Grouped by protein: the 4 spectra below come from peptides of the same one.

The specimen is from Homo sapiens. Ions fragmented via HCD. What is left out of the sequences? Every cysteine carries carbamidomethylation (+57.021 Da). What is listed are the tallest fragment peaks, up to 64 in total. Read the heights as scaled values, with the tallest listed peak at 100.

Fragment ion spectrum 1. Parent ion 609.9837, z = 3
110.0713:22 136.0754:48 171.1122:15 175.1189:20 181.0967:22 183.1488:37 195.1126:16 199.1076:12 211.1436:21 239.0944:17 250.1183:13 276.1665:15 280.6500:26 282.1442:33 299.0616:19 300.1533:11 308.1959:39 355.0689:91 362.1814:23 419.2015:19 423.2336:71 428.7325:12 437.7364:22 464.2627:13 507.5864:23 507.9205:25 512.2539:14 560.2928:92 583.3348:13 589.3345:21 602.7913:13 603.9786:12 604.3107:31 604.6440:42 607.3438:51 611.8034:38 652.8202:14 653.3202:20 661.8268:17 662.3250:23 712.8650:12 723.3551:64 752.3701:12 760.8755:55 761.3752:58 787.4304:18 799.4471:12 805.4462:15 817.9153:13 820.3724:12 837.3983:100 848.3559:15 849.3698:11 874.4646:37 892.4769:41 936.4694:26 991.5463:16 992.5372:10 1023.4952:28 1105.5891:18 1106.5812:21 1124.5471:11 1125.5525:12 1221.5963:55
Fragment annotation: 175.1189 -> y1 +R, 276.1665 -> y2 +T, 423.2336 -> y3 +F, 560.2928 -> y4 +H, 280.6500 -> y4(2+), 723.3551 -> y5 +Y, 362.1814 -> y5(2+), 837.3983 -> y6 +N, 419.2015 -> y6(2+), 936.4694 -> y7 +V, 1023.4952 -> y8 +S, 512.2539 -> y8(2+), 1124.5471 -> y9 +T, 1221.5963 -> y10 +P, 661.8268 -> y11(2+) +T, 760.8755 -> y13(2+) +PT, 507.5864 -> y13(3+), 195.1126 -> b2 +PP, 308.1959 -> b3 +L, 607.3438 -> b6 +PTT, 805.4462 -> b8 +PT, 892.4769 -> b9 +S, 991.5463 -> b10 +V, 1105.5891 -> b11 +N, 820.3724 -> y6-NH3, 602.7913 -> y10-NH3(2+), 652.8202 -> y11-H2O(2+), 653.3202 -> y11-NH3(2+), 752.3701 -> y13-NH3(2+), 589.3345 -> b6-H2O, 787.4304 -> b8-H2O, 874.4646 -> b9-H2O, 603.9786 -> precursor-H2O(3+), 604.3107 -> precursor-NH3(3+), 171.1122 -> internal PT-CO, 181.0967 -> internal PT-H2O, 183.1488 -> internal PL-CO, 199.1076 -> internal PT, 211.1436 -> internal PL, 282.1442 -> internal PTT-H2O, 300.1533 -> internal PTT, 110.0713 -> imm. H, 136.0754 -> imm. Y, 507.9205 -> y13(3+) M+1, 604.6440 -> precursor-NH3(3+) M+1, 662.3250 -> y11(2+) M+1, 761.3752 -> y13(2+) M+1, 1125.5525 -> y9 M+1
Candidate peptides:
  PPLPTTPTSVNYHFTR | 0.99

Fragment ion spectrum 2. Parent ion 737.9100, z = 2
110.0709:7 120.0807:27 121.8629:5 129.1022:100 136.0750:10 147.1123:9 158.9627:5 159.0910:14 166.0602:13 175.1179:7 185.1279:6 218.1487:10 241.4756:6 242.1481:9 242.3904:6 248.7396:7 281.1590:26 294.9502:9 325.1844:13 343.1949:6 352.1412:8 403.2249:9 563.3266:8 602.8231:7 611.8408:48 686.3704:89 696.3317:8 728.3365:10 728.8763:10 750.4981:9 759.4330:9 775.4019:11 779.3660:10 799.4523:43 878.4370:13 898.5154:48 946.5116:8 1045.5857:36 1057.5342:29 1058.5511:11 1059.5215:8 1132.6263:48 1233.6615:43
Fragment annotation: 147.1123 -> y1 +K, 218.1487 -> y2 +A, 686.3704 -> y6, 799.4523 -> y7 +L, 898.5154 -> y8 +V, 1045.5857 -> y9 +F, 1132.6263 -> y10 +S, 1233.6615 -> y11 +T, 242.1481 -> b2 +[+42.0106]-AK, 343.1949 -> b3 +T, 129.1022 -> y1-H2O, 325.1844 -> b3-H2O, 120.0807 -> imm. F
Candidate peptides:
  [+42.0106]-AKTSFVLPLEEAK | 0.90
  AK[+42.0106]TSFVLPLEEAK | 0.10
Same sequence; the site is what is uncertain.

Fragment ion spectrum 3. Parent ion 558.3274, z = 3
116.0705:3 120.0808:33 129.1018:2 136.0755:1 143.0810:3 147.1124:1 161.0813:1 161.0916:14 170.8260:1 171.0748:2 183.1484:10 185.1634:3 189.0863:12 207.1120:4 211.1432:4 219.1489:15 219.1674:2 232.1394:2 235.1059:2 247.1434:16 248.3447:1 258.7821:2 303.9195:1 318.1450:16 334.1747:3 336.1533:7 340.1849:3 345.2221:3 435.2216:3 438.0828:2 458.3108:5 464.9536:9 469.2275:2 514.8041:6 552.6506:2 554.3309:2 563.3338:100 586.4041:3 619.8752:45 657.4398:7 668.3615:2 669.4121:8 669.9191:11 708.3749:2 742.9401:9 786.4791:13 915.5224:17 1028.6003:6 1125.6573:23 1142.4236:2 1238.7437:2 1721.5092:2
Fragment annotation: 458.3108 -> y4, 586.4041 -> y5 +K, 657.4398 -> y6 +A, 786.4791 -> y7 +E, 915.5224 -> y8 +E, 1028.6003 -> y9 +L, 514.8041 -> y9(2+), 1125.6573 -> y10 +P, 563.3338 -> y10(2+), 1238.7437 -> y11 +L, 619.8752 -> y11(2+), 669.4121 -> y12(2+) +V, 742.9401 -> y13(2+) +F, 189.0863 -> b2 +TS, 336.1533 -> b3 +F, 435.2216 -> b4 +V, 554.3309 -> y10-H2O(2+), 171.0748 -> b2-H2O, 318.1450 -> b3-H2O, 161.0916 -> a2, 552.6506 -> precursor-NH3(3+), 183.1484 -> internal LP-CO, 207.1120 -> internal SF-CO, 211.1432 -> internal LP, 219.1489 -> internal FV-CO, 235.1059 -> internal SF, 247.1434 -> internal FV, 334.1747 -> internal SFV, 340.1849 -> internal PLE, 469.2275 -> internal PLEE, 668.3615 -> internal PLEEAK, 120.0808 -> imm. F, 669.9191 -> y12(2+) M+1
Candidate peptides:
  TSFVLPLEEAKRGLL | 0.99

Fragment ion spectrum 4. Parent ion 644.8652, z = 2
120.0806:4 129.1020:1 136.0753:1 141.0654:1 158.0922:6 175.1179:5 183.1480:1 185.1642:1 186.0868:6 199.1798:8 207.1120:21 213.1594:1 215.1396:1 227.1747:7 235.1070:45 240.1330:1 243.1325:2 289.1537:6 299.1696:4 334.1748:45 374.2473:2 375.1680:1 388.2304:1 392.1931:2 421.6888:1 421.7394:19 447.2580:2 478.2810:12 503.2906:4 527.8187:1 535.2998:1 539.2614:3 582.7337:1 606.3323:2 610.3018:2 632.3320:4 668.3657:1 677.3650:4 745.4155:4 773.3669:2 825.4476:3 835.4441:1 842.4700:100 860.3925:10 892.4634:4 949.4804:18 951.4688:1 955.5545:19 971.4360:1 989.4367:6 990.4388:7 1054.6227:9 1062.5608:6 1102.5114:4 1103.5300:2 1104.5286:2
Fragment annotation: 175.1179 -> y1 +R, 374.2473 -> y3 +AK, 503.2906 -> y4 +E, 632.3320 -> y5 +E, 745.4155 -> y6 +L, 842.4700 -> y7 +P, 421.7394 -> y7(2+), 955.5545 -> y8 +L, 478.2810 -> y8(2+), 1054.6227 -> y9 +V, 527.8187 -> y9(2+), 235.1070 -> b2 +SF, 334.1748 -> b3 +V, 447.2580 -> b4 +L, 158.0922 -> y1-NH3, 825.4476 -> y7-NH3, 207.1120 -> a2, 185.1642 -> internal VL-CO, 213.1594 -> internal VL, 215.1396 -> internal LE-CO, 243.1325 -> internal LE, 120.0806 -> imm. F
Candidate peptides:
  SFVLPLEEAKR | 0.99

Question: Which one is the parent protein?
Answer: S-adenosylmethionine-dependent nucleotide dehydratase RSAD2 (RSAD2, Q8WXG1).

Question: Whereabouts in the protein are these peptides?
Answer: PPLPTTPTSVNYHFTR (66-81), AKTSFVLPLEEAK (94-106), TSFVLPLEEAKRGLL (96-110), SFVLPLEEAKR (97-107).

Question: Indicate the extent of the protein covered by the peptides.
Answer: In residues: 33 of 361, or 9%.